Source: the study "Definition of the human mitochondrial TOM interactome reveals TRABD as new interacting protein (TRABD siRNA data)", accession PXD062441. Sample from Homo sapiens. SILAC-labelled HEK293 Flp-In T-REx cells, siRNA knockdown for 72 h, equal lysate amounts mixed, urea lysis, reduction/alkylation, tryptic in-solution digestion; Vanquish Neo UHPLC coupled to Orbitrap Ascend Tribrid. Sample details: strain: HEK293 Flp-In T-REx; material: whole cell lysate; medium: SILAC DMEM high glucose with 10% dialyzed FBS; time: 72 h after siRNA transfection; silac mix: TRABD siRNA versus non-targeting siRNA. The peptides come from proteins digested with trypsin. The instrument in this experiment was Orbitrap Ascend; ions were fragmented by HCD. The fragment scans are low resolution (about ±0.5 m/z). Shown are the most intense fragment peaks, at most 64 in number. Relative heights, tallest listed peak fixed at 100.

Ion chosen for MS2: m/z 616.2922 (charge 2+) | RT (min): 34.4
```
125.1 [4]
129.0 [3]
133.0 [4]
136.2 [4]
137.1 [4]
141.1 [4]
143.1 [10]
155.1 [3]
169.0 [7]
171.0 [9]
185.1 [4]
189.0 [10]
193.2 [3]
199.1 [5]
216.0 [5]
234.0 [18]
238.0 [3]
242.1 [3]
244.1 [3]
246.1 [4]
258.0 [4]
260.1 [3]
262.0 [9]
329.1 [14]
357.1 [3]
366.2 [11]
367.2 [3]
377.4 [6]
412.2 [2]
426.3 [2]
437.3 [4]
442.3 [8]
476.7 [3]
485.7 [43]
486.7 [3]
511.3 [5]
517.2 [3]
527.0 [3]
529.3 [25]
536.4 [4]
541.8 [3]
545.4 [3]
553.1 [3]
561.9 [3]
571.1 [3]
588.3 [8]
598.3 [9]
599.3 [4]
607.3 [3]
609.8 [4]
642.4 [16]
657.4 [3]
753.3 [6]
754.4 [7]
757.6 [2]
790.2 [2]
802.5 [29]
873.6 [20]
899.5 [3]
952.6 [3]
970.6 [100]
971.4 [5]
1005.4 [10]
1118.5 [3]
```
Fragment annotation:
* 133.0 = a1
* 185.1 = y1
* 234.0 = a2
* 244.1 = b2-H2O
* 262.0 = b2
* 329.1 = y3
* 412.2 = b4-H2O
* 437.3 = y8 2+
* 442.3 = y4
* 485.7 = y9 2+
* 511.3 = y5-H2O
* 529.3 = y5
* 536.4 = y10 2+
* 642.4 = y6
* 802.5 = y7
* 873.6 = y8
* 952.6 = y9-H2O
* 970.6 = y9
* 971.4 = y9 isotope
Best match: C[+57.0215]TPAC[+57.0215]ISLGSR[+10.0083]
Reliability: 0.99
Mods: carbamidomethylation on C1, carbamidomethylation on C5 and a heavy SILAC label on R11
Theoretical neutral mass: 1230.5724 Da
Matched intensity: 61%
Cleavages seen: 9 of 10
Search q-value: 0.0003
Protein: Heat shock 70 kDa protein 4L (HSPA4L, O95757)
Residues: 34-44
Protein's organism: Homo sapiens
Neutral mass: 1230.570 Da
Residues whose order the peaks leave open: G9-S10